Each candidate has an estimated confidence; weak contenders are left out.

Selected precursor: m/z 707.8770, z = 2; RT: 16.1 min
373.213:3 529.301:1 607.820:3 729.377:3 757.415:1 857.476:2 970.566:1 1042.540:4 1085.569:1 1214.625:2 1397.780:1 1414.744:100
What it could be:
1. SIEDLKAEGVPEK: 0.99
Modifications: none
Chemical formula: C61H103N15O23
Calculated monoisotopic mass: 1413.7351 Da
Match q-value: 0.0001
Neutral mass: 1413.739 Da
Peak identities:
373.213	y_3+
529.301	y_5+
607.820	y_11++
729.377	y_7+
757.415	b_7+
857.476	y_8+
970.566	y_9+
1042.540	b_10+
1085.569	y_10+
1214.625	y_11+
1414.744	p+

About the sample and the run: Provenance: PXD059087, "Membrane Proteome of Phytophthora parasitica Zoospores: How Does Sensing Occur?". The analysed material came from Phytophthora nicotianae. Sample conditions: material: zoospore flagella membrane fraction; time: zoospore stage; medium: V8 liquid medium, then 2% water agar for 7 days, zoospores released in water; extract: membrane-enriched (Mem-PER), SDS-PAGE gel band in-gel tryptic digest. Protease used: trypsin. Measured on timsTOF Pro.